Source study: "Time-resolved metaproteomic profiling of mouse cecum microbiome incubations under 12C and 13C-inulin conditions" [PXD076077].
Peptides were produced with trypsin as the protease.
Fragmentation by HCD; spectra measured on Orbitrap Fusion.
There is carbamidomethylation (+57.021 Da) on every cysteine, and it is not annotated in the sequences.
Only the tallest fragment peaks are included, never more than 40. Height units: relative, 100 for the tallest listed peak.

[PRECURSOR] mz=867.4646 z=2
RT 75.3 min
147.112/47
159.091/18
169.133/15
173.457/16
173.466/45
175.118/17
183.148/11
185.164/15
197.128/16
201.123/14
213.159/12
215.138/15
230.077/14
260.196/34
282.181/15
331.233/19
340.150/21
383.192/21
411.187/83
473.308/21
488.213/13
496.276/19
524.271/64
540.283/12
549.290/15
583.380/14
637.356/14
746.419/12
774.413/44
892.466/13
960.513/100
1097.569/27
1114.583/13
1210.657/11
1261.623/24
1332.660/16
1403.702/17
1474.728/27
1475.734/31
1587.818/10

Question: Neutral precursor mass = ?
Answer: The calculation (m/z − 1.00728) × 2 returns 1732.915 Da.

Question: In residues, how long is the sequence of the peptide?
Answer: Number of residues: 16.

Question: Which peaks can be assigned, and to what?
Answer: 147.11 -> y_1 +K | 260.20 -> y_2 +L | 331.23 -> y_3 +A | 473.31 -> y_5 +AA | 960.51 -> y_9 | 1097.57 -> y_10 +H | 549.29 -> y_10^2 | 1210.66 -> y_11 +L | 340.15 -> b_3 +(-17.03)-QLD | 411.19 -> b_4 +A | 524.27 -> b_5 +L | 637.36 -> b_6 +L | 774.41 -> b_7 +H | 1261.62 -> b_11 | 1332.66 -> b_12 +A | 1403.70 -> b_13 +A | 1474.73 -> b_14 +A | 1587.82 -> b_15 +L | 540.28 -> y_10-18^2 | 197.13 -> a_2 | 383.19 -> a_4 | 496.28 -> a_5 | 746.42 -> a_7 | 488.21 -> internal-PQFD | 1475.73 -> b_14 isotope

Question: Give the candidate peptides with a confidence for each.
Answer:
  (-17.03)-QLDALLHPQFDAAALK - high

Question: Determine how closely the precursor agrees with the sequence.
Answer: Calc. m/z 867.4647, error -0.1 ppm.

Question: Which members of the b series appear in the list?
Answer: b3, b4, b5, b6, b7, b11, b12, b13, b14 and b15.